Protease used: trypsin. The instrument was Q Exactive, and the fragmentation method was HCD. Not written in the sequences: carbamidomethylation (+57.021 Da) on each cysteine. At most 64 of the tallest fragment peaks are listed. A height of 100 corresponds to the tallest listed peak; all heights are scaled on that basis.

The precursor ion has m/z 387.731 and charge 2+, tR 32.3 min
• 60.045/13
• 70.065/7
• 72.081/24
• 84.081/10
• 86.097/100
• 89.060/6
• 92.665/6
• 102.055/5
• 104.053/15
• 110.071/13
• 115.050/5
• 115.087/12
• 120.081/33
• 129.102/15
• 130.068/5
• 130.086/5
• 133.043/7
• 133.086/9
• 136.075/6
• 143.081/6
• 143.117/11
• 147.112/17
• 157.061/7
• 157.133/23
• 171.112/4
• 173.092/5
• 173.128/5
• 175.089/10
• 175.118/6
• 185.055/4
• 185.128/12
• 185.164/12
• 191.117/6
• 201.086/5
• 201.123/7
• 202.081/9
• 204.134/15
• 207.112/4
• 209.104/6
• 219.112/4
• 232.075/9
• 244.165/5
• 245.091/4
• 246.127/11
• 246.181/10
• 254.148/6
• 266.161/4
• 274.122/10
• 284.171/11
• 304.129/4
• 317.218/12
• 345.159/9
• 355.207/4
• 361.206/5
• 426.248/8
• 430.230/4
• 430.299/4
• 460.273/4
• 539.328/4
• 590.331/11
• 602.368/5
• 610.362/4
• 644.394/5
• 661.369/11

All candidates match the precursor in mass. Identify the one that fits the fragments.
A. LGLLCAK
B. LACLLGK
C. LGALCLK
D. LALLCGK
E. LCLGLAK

Candidate B.

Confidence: confident
Matched peaks: {"immonium K-NH3": 84.081, "immonium L/I": 86.097, "y1-H2O+": 129.102, "y1-NH3+": 130.086, "immonium C(cam)": 133.043, "y1+": 147.112, "a2+": 157.133, "b2+": 185.128, "y2+": 204.134, "y3+": 317.218, "b3+": 345.159, "y4+": 430.299, "y5+": 590.331, "y6+": 661.369}